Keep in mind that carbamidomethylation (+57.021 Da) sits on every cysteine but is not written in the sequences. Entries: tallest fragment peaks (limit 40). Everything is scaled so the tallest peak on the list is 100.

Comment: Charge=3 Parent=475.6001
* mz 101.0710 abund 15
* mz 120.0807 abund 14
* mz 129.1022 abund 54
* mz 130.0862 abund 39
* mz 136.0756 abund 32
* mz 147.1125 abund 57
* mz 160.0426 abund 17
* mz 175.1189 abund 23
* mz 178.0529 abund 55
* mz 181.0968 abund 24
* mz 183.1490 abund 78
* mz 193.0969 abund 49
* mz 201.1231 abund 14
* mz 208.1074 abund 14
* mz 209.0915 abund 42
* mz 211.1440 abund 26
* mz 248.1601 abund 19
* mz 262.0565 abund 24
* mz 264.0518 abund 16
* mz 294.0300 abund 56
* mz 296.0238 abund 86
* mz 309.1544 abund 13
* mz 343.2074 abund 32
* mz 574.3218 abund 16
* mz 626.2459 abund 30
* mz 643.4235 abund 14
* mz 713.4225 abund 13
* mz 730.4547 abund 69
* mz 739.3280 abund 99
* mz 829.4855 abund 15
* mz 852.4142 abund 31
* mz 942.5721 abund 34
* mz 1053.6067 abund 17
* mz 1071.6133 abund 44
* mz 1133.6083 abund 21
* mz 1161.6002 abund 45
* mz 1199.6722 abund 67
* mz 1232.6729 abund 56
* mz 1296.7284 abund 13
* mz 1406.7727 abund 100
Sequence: QPGAELVRPGSSVK, probability 0.99
Mods: none
Chemical formula: C61H105N19O20
Error: +0.1 ppm
Explained intensity: 32%
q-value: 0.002
Specificity: one end was not made by the enzyme
Assigned peaks:
- 101.07: a1
- 129.10: y1-18
- 130.09: y1-17
- 147.11: y1
- 208.11: b2-18
- 209.09: b2-17
- 574.32: y6
- 829.49: y8
- 942.57: y9
- 1053.61: y10-18
- 1071.61: y10
- 1161.60: b12-18
- 1199.67: y12
- 1296.73: y13

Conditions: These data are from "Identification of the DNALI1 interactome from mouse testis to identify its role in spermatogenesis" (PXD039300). Source species: Mus musculus. Experimental condition: material: testis; genotype: wild type; treatment: anti-DNALI1 immunoprecipitation; extract: anti-DNALI1 immunoprecipitate; method: Orbitrap Fusion HCD DDA. For digestion, trypsin was used. Peaks come from MaxQuant's processed lists, in which most multiply charged fragments are given as 1+.